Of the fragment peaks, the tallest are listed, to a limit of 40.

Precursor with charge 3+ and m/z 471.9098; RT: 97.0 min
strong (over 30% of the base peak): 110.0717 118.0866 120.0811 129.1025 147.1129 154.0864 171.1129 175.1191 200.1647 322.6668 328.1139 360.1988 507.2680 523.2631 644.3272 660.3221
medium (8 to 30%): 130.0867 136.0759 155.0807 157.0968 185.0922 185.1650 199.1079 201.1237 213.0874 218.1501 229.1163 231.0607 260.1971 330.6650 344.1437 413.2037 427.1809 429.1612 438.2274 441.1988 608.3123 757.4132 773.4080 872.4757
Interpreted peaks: 175.12 -> y(1), 360.20 -> y(3), 507.27 -> y(4), 660.32 -> y(5), 330.67 -> y(5)^2, 773.41 -> y(6), 872.48 -> y(7), 608.31 -> y(10)^2, 438.23 -> y(11)^3, 199.11 -> b(2), 429.16 -> b(4), 171.11 -> a(2), 328.11 -> PDD internal, 344.14 -> DDI internal, 441.20 -> PDDI internal, 110.07 -> Imm-H, 120.08 -> Imm-F
First choice: TPDDIVLH(ox)FNAR (0.75)
Neutral mass: 1412.708 Da

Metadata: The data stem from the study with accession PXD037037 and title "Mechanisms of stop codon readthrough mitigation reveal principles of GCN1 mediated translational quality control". Species listed for the study: Caenorhabditis elegans and Homo sapiens. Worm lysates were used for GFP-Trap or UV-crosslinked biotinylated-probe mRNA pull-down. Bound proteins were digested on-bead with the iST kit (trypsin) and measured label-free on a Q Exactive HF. Digestion was done with trypsin. Acquired on Q Exactive HF with HCD.